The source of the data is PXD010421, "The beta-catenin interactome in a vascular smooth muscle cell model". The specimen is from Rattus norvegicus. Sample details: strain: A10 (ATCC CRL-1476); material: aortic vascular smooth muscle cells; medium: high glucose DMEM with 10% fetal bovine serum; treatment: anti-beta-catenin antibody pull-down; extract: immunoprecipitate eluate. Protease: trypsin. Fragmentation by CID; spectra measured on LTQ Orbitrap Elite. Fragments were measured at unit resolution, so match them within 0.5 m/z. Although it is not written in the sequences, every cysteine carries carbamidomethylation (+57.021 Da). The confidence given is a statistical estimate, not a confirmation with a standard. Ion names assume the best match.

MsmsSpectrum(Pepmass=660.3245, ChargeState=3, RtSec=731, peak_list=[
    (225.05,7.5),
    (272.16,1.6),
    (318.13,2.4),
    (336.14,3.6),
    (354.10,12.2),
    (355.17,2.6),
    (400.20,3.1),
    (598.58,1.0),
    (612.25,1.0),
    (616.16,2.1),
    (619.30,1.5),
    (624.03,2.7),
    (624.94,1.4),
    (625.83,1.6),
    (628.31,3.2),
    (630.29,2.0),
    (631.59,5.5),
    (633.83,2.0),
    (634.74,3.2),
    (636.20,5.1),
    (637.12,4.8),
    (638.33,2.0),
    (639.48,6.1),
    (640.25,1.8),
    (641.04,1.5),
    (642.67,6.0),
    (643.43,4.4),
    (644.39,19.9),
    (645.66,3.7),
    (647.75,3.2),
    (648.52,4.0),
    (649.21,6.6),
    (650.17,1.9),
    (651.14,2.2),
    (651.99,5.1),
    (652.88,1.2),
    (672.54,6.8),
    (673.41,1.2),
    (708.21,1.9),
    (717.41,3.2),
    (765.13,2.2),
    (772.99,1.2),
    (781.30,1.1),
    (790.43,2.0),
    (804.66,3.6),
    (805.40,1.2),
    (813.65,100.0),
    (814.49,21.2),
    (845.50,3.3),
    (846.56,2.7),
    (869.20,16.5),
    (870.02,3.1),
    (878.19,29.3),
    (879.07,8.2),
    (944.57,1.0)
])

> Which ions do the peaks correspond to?
y3+ +KPR = 400.20, y5+ +SE = 616.16, y6+ +T = 717.41, y12++ = 624.03, y13++ +P = 672.54, y15++ +NA = 765.13, y16++ +P = 813.65, y17++ +E = 878.19, b2+ +SH = 225.05, b3+ +E = 354.10, b6+ +PNA = 636.20, b3-H2O+ = 336.14, y17-H2O++ or y17-NH3++ = 869.20, b3+ isotope = 355.17

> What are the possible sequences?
{"SHEPNAPGSASVQTSEKPR": "99%"}

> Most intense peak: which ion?
m/z 813.65: y16++, the last 16 residues (PNAPGSASVQTSEKPR), charge 2+.